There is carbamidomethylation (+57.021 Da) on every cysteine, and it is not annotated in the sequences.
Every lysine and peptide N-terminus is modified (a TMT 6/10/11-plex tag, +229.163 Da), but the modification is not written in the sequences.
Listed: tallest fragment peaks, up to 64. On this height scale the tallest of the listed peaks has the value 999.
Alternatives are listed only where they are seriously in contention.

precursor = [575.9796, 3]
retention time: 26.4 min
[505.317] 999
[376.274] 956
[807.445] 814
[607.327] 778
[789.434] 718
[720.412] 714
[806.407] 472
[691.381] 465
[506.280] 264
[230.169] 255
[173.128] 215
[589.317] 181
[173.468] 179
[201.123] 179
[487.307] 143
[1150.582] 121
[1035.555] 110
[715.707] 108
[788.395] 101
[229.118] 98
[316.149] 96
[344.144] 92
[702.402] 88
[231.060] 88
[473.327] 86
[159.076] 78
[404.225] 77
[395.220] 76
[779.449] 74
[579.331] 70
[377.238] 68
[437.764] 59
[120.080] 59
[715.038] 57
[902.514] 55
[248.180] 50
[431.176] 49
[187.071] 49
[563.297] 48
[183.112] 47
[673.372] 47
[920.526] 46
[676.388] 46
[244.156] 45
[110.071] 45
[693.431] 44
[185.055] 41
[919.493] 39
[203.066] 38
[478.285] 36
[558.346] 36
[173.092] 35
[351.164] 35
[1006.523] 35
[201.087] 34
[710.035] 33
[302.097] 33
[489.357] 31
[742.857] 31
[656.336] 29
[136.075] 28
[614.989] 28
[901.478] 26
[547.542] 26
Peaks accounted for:
120.080	F immonium
159.076	int. DA-CO
173.092	int. AE-CO
173.128	int. LS-CO
183.112	int. LS-H2O
187.071	int. DA
201.087	int. AE
201.123	int. LS
203.066	int. DD-CO
229.118	int. LD
230.169	whole tag
231.060	int. DD
244.156	y2-H2O 2+
302.097	int. DDA
316.149	int. SLD
344.144	int. LDD
376.274	y1
377.238	b1
431.176	int. SLDD
478.285	a2
487.307	y2-H2O
505.317	y2
506.280	b2
558.346	y3-H2O
579.331	a3
589.317	b3-H2O
607.327	b3
673.372	y4-H2O
691.381	y4
702.402	b4-H2O
720.412	b4
779.449	a5
788.395	y5-H2O
789.434	b5-H2O
806.407	y5
807.445	b5
901.478	y6-H2O
902.514	b6-H2O
919.493	y6
920.526	b6
1006.523	y7
1035.555	b7
1150.582	b8
Sequences that fit:
#1 FETLSLDDAEK (near certain)
Modifications: only the fixed ones | Theoretical neutral mass: 1724.9238 Da | Share of listed intensity explained: 89% | Protein match: Transcription initiation factor IIF subunit alpha-like protein (CTHT_0029340, G0S846) | Protein's organism: Chaetomium thermophilum | Observed mass: 1724.917 Da

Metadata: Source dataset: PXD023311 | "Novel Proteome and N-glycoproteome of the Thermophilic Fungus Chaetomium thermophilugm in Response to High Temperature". The sample was prepared from Thermochaetoides thermophila. Protein digestion was performed with trypsin. Instrument: Q Exactive Plus; fragmentation: HCD.